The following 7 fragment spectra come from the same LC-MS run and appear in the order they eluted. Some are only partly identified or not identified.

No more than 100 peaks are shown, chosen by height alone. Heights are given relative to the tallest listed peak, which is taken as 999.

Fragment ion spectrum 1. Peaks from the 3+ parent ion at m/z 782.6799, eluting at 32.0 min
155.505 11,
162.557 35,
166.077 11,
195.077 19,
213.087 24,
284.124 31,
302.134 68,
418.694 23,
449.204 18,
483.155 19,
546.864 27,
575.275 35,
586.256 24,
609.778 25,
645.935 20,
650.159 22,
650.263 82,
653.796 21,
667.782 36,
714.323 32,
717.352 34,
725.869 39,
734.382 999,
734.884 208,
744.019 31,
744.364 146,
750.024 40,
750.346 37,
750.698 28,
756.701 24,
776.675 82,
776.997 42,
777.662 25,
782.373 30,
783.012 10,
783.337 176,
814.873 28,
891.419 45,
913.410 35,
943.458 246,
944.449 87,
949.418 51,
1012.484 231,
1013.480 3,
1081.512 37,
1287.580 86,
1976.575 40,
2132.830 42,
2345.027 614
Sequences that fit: {"(ac)-STAFHQQAVHSS(ph)PEQQTGQR": "50%", "(ac)-STAFHQQAVHS(ph)SPEQQTGQR": "35%"}
Precursor neutral mass: 2345.018 Da
Identified fragments (best match):
943.458,y8
1012.484,b9
776.675,prec-H2O 3+
302.134,b3
949.418,y16 2+
776.997,prec-NH3 3+
750.024,prec-H3PO4 3+
667.782,y11 2+
913.410,b8
575.275,b10 2+
717.352,y6
714.323,b6
284.124,b3-H2O
609.778,b11-H2O 2+
213.087,b2-H2O
586.256,b5
449.204,b4
1013.480,b9 M+1

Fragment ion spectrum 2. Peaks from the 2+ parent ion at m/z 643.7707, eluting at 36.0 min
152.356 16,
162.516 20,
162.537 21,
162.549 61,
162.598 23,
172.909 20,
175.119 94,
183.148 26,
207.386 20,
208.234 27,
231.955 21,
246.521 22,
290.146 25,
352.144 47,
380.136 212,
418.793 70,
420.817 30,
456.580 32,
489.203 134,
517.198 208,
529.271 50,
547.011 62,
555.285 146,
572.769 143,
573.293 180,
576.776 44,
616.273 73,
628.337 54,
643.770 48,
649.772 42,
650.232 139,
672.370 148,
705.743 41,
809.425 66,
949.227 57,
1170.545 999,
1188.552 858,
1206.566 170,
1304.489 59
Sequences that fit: {"(pyro)-QMHHVTS(ph)LDR": "65%", "(pyro)-QMHHVT(ph)SLDR": "35%"}
Precursor neutral mass: 1285.527 Da
Identified fragments (best match):
380.136,b3
517.198,b4
672.370,y6-H3PO4
489.203,a4
175.119,y1
616.273,b5
809.425,y7-H3PO4
643.770,prec 2+
352.144,a3
290.146,y2

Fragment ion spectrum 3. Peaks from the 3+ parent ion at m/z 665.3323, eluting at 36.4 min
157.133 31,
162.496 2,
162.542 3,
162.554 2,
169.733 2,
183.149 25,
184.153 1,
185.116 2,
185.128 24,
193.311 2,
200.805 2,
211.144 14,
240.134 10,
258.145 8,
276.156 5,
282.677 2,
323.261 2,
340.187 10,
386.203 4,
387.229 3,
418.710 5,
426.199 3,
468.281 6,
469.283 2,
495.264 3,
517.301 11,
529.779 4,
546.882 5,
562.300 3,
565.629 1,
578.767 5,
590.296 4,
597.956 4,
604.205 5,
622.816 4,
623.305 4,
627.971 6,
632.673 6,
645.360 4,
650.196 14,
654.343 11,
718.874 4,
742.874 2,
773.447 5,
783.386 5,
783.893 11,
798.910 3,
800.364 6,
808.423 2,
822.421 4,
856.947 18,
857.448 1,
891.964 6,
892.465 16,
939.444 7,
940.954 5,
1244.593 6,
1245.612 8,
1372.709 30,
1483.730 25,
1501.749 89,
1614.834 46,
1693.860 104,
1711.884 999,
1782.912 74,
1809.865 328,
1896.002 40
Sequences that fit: {"IAPLEKADS(ph)TDKQLQEK": "60%", "IAPLEKADST(ph)DKQLQEK": "30%"}
Precursor neutral mass: 1992.975 Da
Identified fragments (best match):
1711.884,y15-H3PO4
1809.865,y15
1501.749,y13-H3PO4
1782.912,y16-H3PO4
1614.834,y14-H3PO4
157.133,a2
1372.709,y12-H3PO4
183.149,PL-CO internal
185.128,b2
211.144,PL internal
517.301,y4
654.343,PLEKAD internal
340.187,PLE internal
258.145,y2-H2O
1244.593,y11-H3PO4
632.673,prec-H3PO4 3+
800.364,y13 2+
468.281,PLEK internal
891.964,y16-H3PO4 2+
940.954,y16 2+
276.156,y2
773.447,y6
578.767,y9 2+
645.360,y5
529.779,y9-H3PO4 2+
386.203,y3-H2O
622.816,y11-H3PO4 2+
387.229,y6 2+
495.264,y8 2+
469.283,PLEK internal M+1
184.153,PL-CO internal M+1

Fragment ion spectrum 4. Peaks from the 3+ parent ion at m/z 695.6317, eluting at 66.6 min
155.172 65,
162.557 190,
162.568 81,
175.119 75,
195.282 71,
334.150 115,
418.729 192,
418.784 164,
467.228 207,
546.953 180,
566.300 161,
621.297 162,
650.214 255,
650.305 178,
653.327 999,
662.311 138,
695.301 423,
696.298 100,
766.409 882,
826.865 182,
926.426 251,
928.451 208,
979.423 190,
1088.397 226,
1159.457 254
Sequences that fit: {"TRNC(cam)YYDDAC(cam)LSVYER": "90%"}
Mods: carbamidomethylation on C4 and carbamidomethylation on C10
Precursor error: +0.2 ppm
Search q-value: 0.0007
Precursor neutral mass: 2083.873 Da
Identified fragments:
653.327,y5
766.409,y6
1159.457,b9
926.426,y7
1088.397,b8
467.228,y3
566.300,y4
175.119,y1

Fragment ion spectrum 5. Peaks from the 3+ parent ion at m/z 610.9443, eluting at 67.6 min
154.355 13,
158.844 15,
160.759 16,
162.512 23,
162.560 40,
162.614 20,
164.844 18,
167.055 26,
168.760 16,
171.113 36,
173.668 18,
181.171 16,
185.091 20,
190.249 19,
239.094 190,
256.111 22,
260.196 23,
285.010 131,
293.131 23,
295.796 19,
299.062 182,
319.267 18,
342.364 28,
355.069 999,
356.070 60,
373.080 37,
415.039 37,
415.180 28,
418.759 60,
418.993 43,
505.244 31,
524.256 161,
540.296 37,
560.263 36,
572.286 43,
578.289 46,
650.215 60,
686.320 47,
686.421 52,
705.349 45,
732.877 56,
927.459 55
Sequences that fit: {"GLTGHHT(ph)PPS(ph)PSELIK": "50%", "GLTGHHT(ph)PPSPS(ph)ELIK": "20%", "GLT(ph)GHHTPPS(ph)PSELIK": "10%"}
Precursor neutral mass: 1829.811 Da
Identified fragments (best match):
524.256,y9 2+
686.421,y6
578.289,prec-H3PO4 3+
171.113,b2
260.196,y2

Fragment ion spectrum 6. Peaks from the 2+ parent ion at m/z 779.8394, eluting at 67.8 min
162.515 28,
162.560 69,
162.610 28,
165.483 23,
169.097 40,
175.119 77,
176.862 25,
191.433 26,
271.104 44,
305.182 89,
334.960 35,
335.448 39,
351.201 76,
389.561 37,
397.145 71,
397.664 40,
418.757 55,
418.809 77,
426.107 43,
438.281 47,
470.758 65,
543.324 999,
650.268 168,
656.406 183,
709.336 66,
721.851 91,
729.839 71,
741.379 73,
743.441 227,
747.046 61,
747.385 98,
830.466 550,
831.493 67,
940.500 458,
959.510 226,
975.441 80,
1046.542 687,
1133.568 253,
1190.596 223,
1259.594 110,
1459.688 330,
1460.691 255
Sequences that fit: {"S(ph)NSGSSESSLPSLAR": "85%", "SNS(ph)GSSESSLPSLAR": "15%"}
Mods: phosphorylation on S1
Precursor error: -1.9 ppm
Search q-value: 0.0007
Precursor neutral mass: 1557.664 Da
Identified fragments (best match):
543.324,y5
1046.542,y10
830.466,y8
1133.568,y11
743.441,y7
959.510,y9
1190.596,y12
656.406,y6
1259.594,y13-H2O
175.119,y1
271.104,b3-H3PO4
426.107,b4

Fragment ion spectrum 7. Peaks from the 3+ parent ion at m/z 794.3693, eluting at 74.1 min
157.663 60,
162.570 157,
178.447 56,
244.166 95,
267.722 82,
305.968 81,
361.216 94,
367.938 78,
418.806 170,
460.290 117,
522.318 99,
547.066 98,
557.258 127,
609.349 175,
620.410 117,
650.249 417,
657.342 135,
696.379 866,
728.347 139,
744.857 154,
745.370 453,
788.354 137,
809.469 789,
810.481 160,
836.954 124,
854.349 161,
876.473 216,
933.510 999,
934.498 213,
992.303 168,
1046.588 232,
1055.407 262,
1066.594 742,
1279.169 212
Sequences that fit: {"RSS(ph)AGSLDSNMEGSIISSPHIR": "30%", "RS(ph)SAGSLDSNMEGSIISSPHIR": "30%", "RSSAGS(ph)LDSNMEGSIISSPHIR": "30%"}
Precursor neutral mass: 2380.086 Da
Identified fragments (best match):
696.379,y6
809.469,y7
1066.594,y10
1055.407,b10
609.349,y5
854.349,b8
788.354,prec-H2O 3+
522.318,y4

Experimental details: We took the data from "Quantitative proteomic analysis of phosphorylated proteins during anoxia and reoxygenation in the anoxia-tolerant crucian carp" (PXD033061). Taxon: Carassius carassius. Conditions of this sample: material: brain; extract: phosphopeptides (TiO2 enrichment). Protease for the digest: trypsin. The mass spectrometer was Q Exactive.